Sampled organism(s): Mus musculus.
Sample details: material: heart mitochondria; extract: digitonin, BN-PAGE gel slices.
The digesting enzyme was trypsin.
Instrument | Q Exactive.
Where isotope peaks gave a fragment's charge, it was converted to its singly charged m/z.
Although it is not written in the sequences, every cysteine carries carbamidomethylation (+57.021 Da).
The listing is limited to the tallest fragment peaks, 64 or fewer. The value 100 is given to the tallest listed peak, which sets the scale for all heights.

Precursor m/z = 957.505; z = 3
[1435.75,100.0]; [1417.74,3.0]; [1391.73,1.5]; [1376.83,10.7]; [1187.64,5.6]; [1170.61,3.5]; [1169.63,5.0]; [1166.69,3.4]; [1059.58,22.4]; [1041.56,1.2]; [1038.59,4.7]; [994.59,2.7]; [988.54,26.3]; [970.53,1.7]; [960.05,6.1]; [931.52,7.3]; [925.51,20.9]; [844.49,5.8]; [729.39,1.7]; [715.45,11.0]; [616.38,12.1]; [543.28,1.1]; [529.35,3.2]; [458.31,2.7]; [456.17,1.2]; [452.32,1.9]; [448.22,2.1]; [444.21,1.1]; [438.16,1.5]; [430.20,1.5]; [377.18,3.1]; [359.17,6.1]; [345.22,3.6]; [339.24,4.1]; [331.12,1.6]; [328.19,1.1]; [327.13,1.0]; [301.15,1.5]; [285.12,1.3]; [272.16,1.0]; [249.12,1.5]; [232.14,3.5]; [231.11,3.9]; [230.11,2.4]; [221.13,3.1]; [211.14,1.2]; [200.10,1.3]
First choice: PITGFLRPSTQSGRPGTM[+15.9949]EQAIRTPR
Chance of being right: 30%
Not ruled out: n/a
Ions assigned:
[1435.75,100.0] "parent^2"; [1417.74,3.0] "?"; [1391.73,1.5] "?"; [1376.83,10.7] "?"; [1187.64,5.6] "?"; [1170.61,3.5] "?"; [1169.63,5.0] "y21-NH3^2"; [1166.69,3.4] "?"; [1059.58,22.4] "?"; [1041.56,1.2] "?"; [1038.59,4.7] "?"; [994.59,2.7] "?"; [988.54,26.3] "?"; [970.53,1.7] "y8"; [960.05,6.1] "?"; [931.52,7.3] "?"; [925.51,20.9] "?"; [844.49,5.8] "?"; [729.39,1.7] "?"; [715.45,11.0] "?"; [616.38,12.1] "?"; [543.28,1.1] "?"; [529.35,3.2] "?"; [458.31,2.7] "?"; [456.17,1.2] "?"; [452.32,1.9] "?"; [448.22,2.1] "?"; [444.21,1.1] "?"; [438.16,1.5] "?"; [430.20,1.5] "?"; [377.18,3.1] "?"; [359.17,6.1] "?"; [345.22,3.6] "?"; [339.24,4.1] "?"; [331.12,1.6] "?"; [328.19,1.1] "?"; [327.13,1.0] "?"; [301.15,1.5] "?"; [285.12,1.3] "?"; [272.16,1.0] "?"; [249.12,1.5] "?"; [232.14,3.5] "?"; [231.11,3.9] "?"; [230.11,2.4] "?"; [221.13,3.1] "?"; [211.14,1.2] "b2"; [200.10,1.3] "?"